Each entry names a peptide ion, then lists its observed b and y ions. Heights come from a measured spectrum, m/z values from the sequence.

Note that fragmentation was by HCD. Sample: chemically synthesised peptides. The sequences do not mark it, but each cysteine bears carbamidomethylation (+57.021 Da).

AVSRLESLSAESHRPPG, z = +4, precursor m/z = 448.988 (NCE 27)
171.113/9(b2) 173.092/10(y2) 270.145/5(y3) 282.156/4(y5^2+) 325.672/6(y6^2+)
372.206/1(b7^2+) 390.193/3(y7^2+) 414.246/1(b4) 425.712/3(y8^2+) 426.246/4(y4)
469.228/12(y9^2+) 512.602/1(y14^3+) 525.770/2(y10^2+) 527.330/1(b5) 541.613/100(y15^3+)
563.305/6(y5) 569.286/6(y11^2+) 572.304/1(b11^2+) 573.304/3(b16^3+) 574.636/19(y16^3+)
633.807/1(y12^2+) 650.337/8(y6) 656.373/1(b6) 690.349/1(y13^2+) 743.405/2(b7)
779.379/4(y7) 850.417/2(y8) 937.449/2(y9) 943.521/1(b9)

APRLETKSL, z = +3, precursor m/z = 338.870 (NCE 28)
132.102/19(y1) 163.103/1(b3^2+) 169.097/1(b2) 219.134/49(y2) 325.198/3(b3)
345.705/1(y6^2+) 347.229/7(y3) 423.756/15(y7^2+) 438.282/2(b4) 442.253/3(b8^2+)
448.277/10(y4) 472.282/100(y8^2+) 567.325/4(b5) 577.319/2(y5) 668.373/3(b6)
690.403/2(y6) 796.468/1(b7) 846.504/1(y7)

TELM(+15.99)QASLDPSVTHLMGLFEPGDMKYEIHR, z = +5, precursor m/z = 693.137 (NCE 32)
175.119/24(y1) 231.098/21(b2) 312.178/9(y2) 344.182/9(b3) 415.873/8(y10^3+)
425.262/10(y3) 488.755/15(y7^2+) 491.217/14(b4) 546.269/6(y8^2+) 554.305/10(y4)
619.276/19(b5) 623.306/100(y10^2+) 687.827/6(y11^2+) 690.313/13(b6) 717.368/28(y5)
725.356/6(y18^3+) 761.361/15(y12^2+) 777.345/10(b7) 787.389/10(y20^3+) 817.903/6(y13^2+)
819.740/51(y21^3+) 820.403/59(b15^2+) 845.463/15(y6) 846.414/18(y14^2+) 858.082/10(y22^3+)
911.934/20(y15^2+) 968.476/10(y16^2+) 976.503/11(y7) 1037.006/12(y17^2+) 1087.530/11(y18^2+)
1091.530/6(y8) 1245.604/27(y10)

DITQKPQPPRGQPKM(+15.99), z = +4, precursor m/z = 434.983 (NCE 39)
166.053/69(y1) 229.118/25(b2) 294.148/11(y2) 330.166/2(b3) 384.538/4(y10^3+)
391.201/25(y3) 415.221/11(y7^2+) 427.236/7(y11^3+) 454.745/6(b8^2+) 463.747/82(y8^2+)
503.605/4(y13^3+) 519.260/30(y4) 527.777/7(y9^2+) 576.303/62(y10^2+) 640.351/34(y11^2+)
673.862/2(b12^2+) 732.382/2(y6) 829.435/13(y7) 908.484/8(b8) 926.488/100(y8)
1054.546/5(y9) 1151.599/5(y10)

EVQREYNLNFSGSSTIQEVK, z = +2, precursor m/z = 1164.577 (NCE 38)
147.113/76(y1) 246.181/92(y2) 357.177/14(b3) 375.224/13(y3) 503.282/45(y4)
513.278/17(b4) 616.366/13(y5) 642.321/16(b5) 647.315/17(b10^2+) 805.384/39(b6)
919.427/59(b7) 1032.511/60(b8) 1146.554/100(b9) 1293.622/21(b10)